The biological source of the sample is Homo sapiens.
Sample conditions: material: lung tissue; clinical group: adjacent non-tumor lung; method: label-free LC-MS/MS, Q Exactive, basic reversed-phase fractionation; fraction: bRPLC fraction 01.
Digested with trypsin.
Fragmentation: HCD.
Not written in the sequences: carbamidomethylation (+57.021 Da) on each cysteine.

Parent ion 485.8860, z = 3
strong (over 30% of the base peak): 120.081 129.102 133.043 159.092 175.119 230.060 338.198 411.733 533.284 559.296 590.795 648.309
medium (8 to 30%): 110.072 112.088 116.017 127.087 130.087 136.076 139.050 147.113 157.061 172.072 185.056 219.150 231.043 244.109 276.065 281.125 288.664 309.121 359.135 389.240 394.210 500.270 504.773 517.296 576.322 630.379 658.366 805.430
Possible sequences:
1. CDDGWFVGTSRR: firm, 99%
PTMs: only the fixed ones
Formula: C61H90N20O20S
Calculated monoisotopic mass: 1454.6361 Da
Mass error: +0.1 ppm
Matched intensity: 66%
Bond coverage: 8 of 11
Assigned peaks: 112.088 (R-NH3 immonium); 120.081 (F immonium); 133.043 (a1); 159.092 (W immonium); 175.119 (y1); 244.109 (int(GW)); 276.065 (b2); 288.664 (y5++); 338.198 (y6++); 359.135 (int(DGW)); 411.733 (y7++); 504.773 (y8++); 533.284 (y9++); 559.296 (y5-NH3); 576.322 (y5); 590.795 (y10++); 648.309 (y11++); 658.366 (y6-NH3); 805.430 (y7-NH3)